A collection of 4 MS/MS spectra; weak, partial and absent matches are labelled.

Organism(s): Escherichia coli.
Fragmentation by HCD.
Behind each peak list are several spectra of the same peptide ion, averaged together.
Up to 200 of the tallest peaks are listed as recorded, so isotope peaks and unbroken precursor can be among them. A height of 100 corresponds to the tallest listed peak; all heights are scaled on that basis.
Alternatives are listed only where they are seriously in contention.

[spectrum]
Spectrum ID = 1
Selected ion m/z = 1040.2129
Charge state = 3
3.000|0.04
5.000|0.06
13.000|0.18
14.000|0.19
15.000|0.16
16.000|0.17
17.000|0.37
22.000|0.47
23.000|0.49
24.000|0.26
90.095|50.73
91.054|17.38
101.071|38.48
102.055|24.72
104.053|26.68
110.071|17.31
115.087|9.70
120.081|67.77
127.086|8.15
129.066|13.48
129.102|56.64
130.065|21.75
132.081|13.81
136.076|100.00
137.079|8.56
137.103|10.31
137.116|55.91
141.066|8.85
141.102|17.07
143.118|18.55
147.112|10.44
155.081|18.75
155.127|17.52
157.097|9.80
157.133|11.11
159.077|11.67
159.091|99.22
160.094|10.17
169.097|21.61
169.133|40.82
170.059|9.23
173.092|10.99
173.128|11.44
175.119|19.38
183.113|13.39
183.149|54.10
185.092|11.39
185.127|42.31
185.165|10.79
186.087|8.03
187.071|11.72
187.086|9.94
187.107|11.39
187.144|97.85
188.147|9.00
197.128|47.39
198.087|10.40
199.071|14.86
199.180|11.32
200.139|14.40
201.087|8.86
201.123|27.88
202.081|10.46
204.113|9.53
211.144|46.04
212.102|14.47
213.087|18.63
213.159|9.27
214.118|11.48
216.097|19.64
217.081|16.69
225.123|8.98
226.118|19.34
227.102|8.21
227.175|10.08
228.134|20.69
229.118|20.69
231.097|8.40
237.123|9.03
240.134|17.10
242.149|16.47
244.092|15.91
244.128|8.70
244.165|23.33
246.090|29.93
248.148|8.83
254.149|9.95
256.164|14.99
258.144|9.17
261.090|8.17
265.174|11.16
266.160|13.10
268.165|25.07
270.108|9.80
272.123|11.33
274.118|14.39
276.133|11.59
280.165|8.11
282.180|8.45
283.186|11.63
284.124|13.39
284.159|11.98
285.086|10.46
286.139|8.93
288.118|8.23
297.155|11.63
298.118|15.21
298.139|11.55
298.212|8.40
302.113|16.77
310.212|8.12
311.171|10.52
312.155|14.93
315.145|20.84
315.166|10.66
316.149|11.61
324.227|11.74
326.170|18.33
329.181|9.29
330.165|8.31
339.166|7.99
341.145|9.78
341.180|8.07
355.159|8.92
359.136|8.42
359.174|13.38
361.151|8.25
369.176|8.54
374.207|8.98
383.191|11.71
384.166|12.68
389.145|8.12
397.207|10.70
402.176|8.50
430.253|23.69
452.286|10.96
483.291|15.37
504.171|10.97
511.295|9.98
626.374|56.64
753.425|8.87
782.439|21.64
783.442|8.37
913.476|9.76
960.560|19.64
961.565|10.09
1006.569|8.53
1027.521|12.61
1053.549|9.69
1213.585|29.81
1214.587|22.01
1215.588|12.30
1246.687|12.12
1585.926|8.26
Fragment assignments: 185.127 y1 | 256.164 y2 | 483.291 y4 | 242.149 y4++ | 782.439 y7 | 913.476 y8 | 1027.521 y9 | 1213.585 y11 | 246.090 b2 | 359.174 b3 | 1053.549 b9 | 102.055 imm E | 104.053 imm M | 783.442 y7 M+1 | 1214.587 y11 M+1 | 1215.588 y11 M+2
Best match: MNLTELK[+8.0142]NTPVSELITLGENMGLENLAR[+10.0083] (90%)

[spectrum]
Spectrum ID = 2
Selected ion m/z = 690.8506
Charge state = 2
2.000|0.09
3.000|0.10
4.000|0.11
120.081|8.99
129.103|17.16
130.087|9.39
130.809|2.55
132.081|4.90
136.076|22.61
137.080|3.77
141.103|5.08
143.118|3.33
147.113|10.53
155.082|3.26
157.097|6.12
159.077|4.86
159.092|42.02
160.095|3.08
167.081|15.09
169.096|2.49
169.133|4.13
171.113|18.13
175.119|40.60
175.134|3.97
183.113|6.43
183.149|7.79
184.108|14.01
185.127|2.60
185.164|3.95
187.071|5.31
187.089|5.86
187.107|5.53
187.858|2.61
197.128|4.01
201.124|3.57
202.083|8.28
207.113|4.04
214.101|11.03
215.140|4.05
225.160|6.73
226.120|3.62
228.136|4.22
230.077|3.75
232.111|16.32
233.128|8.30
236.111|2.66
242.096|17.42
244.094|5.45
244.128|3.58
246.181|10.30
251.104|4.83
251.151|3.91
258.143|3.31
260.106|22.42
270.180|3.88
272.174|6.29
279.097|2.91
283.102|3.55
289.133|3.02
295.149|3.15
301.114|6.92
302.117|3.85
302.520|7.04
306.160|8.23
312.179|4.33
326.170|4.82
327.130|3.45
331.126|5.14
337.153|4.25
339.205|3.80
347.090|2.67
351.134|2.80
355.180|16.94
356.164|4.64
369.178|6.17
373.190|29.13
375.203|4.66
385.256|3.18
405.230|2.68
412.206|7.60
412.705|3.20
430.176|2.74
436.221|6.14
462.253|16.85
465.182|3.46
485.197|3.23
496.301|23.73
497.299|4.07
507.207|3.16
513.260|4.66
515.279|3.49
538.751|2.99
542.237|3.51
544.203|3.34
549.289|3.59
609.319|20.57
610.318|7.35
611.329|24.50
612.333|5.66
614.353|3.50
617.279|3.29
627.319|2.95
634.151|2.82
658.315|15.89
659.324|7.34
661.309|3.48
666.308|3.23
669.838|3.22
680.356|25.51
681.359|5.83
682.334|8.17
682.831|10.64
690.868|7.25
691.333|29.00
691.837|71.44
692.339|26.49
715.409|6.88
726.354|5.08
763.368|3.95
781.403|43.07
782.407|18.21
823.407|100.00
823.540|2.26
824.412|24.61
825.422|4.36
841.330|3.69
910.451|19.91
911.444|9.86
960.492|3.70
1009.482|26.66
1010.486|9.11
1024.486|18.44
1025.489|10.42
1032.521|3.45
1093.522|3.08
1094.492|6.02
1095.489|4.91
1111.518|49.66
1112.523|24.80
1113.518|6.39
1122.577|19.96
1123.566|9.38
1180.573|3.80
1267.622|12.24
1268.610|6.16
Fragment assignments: 175.119 y1 | 306.160 y2 | 405.230 y3 | 462.253 y4 | 609.319 y5 | 680.356 y6 | 781.403 y7 | 910.451 y8 | 1024.486 y9 | 1111.518 y10 | 1267.622 y12 | 171.113 b2 | 270.180 b3 | 289.133 y2-NH3 | 1093.522 y10-H2O | 1094.492 y10-NH3 | 339.205 b4-H2O | 143.118 a2 | 682.334 precursor-NH3++ | 226.120 GVS-H2O internal | 244.128 GVS internal | 331.126 SNE internal | 375.203 AFGV internal | 120.081 imm F | 610.318 y5 M+1 | 681.359 y6 M+1 | 682.831 precursor-NH3++ M+1 | 782.407 y7 M+1 | 911.444 y8 M+1 | 1025.489 y9 M+1 | 1095.489 y10-NH3 M+1 | 1112.523 y10 M+1 | 1113.518 y10 M+2 | 1268.610 y12 M+1
Best match: IGVSNETAFGVMR (99%)

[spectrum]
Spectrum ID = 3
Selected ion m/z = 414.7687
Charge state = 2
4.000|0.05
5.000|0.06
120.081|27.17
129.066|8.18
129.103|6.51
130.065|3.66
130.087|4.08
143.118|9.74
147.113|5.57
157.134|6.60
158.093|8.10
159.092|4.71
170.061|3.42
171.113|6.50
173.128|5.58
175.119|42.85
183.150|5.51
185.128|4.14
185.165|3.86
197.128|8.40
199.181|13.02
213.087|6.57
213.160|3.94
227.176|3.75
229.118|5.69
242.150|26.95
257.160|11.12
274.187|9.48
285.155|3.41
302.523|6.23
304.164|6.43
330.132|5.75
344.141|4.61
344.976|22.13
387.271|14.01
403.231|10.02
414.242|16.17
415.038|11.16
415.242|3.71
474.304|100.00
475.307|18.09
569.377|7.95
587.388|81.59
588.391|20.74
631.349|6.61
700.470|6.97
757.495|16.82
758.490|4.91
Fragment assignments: 175.119 y1 | 274.187 y2 | 387.271 y3 | 474.304 y4 | 587.388 y5 | 700.470 y6 | 757.495 y7 | 129.066 b2 | 242.150 b3 | 158.093 y1-NH3 | 257.160 y2-NH3 | 569.377 y5-H2O | 143.118 GL-CO internal | 171.113 GL internal | 185.165 LV-CO internal | 199.181 LL-CO internal | 213.160 LV internal | 227.176 LL internal | 475.307 y4 M+1 | 588.391 y5 M+1 | 758.490 y7 M+1
Best match: AGLLSLVR (99%)

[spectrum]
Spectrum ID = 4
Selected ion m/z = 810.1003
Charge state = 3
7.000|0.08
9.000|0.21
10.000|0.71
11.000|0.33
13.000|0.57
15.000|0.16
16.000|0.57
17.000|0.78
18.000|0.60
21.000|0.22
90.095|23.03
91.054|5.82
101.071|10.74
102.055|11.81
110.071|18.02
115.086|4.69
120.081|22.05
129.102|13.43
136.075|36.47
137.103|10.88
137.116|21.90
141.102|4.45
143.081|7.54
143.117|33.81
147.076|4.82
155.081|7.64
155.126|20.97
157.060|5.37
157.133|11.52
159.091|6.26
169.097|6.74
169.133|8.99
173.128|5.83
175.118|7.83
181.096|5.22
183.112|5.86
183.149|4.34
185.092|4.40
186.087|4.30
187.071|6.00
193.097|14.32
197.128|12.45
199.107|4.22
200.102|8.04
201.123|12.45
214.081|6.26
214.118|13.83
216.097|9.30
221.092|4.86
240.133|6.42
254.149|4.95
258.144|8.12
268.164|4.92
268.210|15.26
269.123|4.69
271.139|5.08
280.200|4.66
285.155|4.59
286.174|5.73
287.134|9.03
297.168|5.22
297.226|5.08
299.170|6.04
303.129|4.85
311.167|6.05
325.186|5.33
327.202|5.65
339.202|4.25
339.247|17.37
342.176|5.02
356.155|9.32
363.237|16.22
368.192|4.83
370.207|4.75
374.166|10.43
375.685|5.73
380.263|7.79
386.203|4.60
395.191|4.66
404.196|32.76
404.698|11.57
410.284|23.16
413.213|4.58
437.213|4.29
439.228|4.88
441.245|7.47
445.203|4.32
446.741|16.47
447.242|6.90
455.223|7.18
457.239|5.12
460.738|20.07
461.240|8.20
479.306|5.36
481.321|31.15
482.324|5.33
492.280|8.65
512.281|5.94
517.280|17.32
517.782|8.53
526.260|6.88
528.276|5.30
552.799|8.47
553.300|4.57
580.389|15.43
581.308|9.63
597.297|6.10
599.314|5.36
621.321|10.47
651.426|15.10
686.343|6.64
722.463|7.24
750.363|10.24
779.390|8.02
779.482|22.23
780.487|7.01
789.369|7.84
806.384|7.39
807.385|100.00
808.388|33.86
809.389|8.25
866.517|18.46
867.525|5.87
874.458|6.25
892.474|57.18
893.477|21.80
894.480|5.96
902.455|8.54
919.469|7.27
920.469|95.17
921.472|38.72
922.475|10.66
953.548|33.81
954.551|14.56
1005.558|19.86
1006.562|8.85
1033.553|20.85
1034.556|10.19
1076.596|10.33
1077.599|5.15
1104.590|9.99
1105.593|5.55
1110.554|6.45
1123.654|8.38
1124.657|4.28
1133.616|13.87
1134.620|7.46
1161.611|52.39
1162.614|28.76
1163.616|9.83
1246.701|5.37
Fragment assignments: 327.202 b2 | 258.144 b3++ | 129.102 y1-H2O | 342.176 b4-H2O++ | 920.469 b17-NH3++ | 102.055 imm E
Best match: R[+57.0215]LM[+57.0215]E[+57.0215]EEGILAGISSGAAVAAALK (15%); or R[+57.0215]LM[+57.0215]EE[+57.0215]EGILAGISSGAAVAAALK (15%); or R[+57.0215]LM[+57.0215]EEE[+57.0215]GILAGISSGAAVAAALK (15%); or [+57.0215]-R[+57.0215]LM[+57.0215]EEEGILAGISSGAAVAAALK (10%)
The peaks do not settle the modification site.